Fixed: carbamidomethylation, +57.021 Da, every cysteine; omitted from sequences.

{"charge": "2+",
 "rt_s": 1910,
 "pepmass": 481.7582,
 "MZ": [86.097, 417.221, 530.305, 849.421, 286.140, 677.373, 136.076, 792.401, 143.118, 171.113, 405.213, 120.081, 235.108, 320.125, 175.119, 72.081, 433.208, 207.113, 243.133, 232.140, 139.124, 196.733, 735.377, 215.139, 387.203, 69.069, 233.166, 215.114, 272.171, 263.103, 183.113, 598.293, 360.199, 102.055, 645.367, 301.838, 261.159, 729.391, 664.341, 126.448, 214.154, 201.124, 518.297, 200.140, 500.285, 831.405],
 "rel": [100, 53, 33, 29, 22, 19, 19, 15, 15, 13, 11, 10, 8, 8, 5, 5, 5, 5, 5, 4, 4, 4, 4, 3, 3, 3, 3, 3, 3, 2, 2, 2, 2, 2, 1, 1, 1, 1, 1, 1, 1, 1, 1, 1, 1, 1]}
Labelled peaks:
- imm(L/I), 86.097
- imm(F), 120.081
- a2+, 143.118
- b2+, 171.113
- y1+, 175.119
- y2-NH3+, 215.114
- y2+, 232.140
- int(FI-CO), 233.166
- int(DF-CO), 235.108
- int(FI), 261.159
- int(DF), 263.103
- b3+, 286.140
- int(GDF), 320.125
- y3+, 360.199
- a4+, 405.213
- y4+, 417.221
- b4+, 433.208
- y5+, 530.305
- y6+, 677.373
- y7+, 792.401
- y8-H2O+, 831.405
- y8+, 849.421
Hits:
1. IGDFIGQGR | 0.99
PTMs: none
Calculated monoisotopic mass: 961.4981 Da
Mass error: +3.9 ppm
Explained intensity: 83%
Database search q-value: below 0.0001
Source protein: Uncharacterized protein (SMACR_08908, A0A8S8ZEU6)
Protein's organism: Sordaria macrospora
Order taken from the database: none

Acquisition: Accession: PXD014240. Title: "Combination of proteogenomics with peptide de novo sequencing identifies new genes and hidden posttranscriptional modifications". The sample originates from Sordaria macrospora. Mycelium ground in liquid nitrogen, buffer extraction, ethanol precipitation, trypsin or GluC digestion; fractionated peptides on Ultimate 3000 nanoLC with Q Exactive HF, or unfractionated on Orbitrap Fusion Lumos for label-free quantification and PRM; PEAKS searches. The sample: strain: R19027 (wild type); genotype: wild type; genome: PRJNA391581; material: mycelium; time: 7 days; medium: BMM liquid medium; method: trypsin digestion, pH 8. The protease used was trypsin.